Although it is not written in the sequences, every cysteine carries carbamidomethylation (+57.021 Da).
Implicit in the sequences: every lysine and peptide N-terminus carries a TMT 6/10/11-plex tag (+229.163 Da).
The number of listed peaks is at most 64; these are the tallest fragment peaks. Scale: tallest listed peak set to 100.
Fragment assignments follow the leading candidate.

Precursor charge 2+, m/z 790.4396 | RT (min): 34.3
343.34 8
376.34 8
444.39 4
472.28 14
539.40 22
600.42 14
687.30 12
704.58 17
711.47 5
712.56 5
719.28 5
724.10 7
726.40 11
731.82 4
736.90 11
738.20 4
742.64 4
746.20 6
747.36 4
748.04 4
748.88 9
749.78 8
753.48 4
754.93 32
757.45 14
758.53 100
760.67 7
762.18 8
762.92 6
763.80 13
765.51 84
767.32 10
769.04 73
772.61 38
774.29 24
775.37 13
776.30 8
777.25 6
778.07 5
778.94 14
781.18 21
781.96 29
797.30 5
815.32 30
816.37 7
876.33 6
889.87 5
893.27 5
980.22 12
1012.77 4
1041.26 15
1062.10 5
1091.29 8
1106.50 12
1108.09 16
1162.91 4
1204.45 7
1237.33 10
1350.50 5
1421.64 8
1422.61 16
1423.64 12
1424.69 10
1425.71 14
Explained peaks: {"b1": 343.34, "y1": 376.34, "a2": 444.39, "b2": 472.28, "y2": 539.40, "b3": 600.42, "b4": 687.30, "y4": 765.51, "parent-H2O^2+": 781.18, "b5-H2O": 797.30, "b5": 815.32, "b5 isotope": 816.37, "y5-NH3": 876.33, "y5": 893.27, "y6": 980.22, "b7": 1041.26, "b8": 1204.45, "y8": 1237.33}
Peptide candidates:
#1 LEQSQPEYK, 99%
Mods: only the fixed ones
Formula: C65[13C]8H116N14[15N]2O22
Error: -0.8 ppm
Explained intensity: 31%
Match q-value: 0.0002
Protein match: Cerebellar degeneration-related protein 2-like (CDR2L, Q86X02)
Measured neutral mass: 1578.865 Da
Order not shown by the fragments: P6-E7

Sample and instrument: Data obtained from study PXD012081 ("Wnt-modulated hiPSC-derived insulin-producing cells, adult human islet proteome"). Species sampled: Homo sapiens. Recorded for this sample: run type: fraction series; material: hiPSC-derived pancreatic endocrine cells and adult pancreatic islets (mixed in TMT pool); extract: basic pH reversed-phase peptide fraction. Enzyme: trypsin. Peptides were fragmented with CID and the spectra were recorded on Orbitrap Fusion. MS2 resolution: low (0.5 m/z tolerance).